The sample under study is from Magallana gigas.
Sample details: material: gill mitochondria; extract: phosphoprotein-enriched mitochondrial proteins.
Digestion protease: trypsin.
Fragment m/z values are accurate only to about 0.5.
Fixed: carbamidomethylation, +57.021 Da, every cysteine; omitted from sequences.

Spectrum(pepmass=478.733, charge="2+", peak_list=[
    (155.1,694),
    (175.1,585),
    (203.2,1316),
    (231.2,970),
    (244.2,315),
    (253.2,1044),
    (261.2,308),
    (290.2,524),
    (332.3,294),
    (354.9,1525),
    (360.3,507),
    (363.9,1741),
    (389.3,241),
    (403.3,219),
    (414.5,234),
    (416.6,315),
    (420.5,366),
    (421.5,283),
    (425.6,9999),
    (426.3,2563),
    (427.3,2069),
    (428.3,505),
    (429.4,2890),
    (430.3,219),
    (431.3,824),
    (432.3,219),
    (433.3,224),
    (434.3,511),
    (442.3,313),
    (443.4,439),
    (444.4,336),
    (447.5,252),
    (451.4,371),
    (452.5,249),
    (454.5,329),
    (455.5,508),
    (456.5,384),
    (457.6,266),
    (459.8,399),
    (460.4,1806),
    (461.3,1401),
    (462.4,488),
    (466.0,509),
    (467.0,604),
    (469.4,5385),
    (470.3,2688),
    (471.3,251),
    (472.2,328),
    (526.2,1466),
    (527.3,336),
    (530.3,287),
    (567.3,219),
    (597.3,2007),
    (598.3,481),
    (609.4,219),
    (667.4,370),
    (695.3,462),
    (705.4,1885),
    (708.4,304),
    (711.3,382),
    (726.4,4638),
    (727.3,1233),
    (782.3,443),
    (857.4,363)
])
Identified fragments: y1 175.1 | y2 290.2 | y3 427.3 | y4 526.2 | y5 597.3 | y6 726.4 | y6 2+ 363.9 | y7 857.4 | y7 2+ 429.4 | b2 231.2 | b3 360.3 | b4 431.3 | b5 530.3 | b6 667.4 | b7 782.3 | y6-H2O 708.4 | y6-H2O 2+ 354.9 | a2 203.2 | precursor-H2O 2+ 469.4 | y3 iso1 428.3 | b4 iso1 432.3 | y4 iso1 527.3 | y5 iso1 598.3 | y6 iso1 727.3
Plausible peptides:
* VMEAVHDR - 0.99
Mods: none | Calculated mass: 955.4546 Da | Intensity explained: 48% | Bonds covered: 7 of 7 | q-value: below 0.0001 | Measured neutral mass: 955.451 Da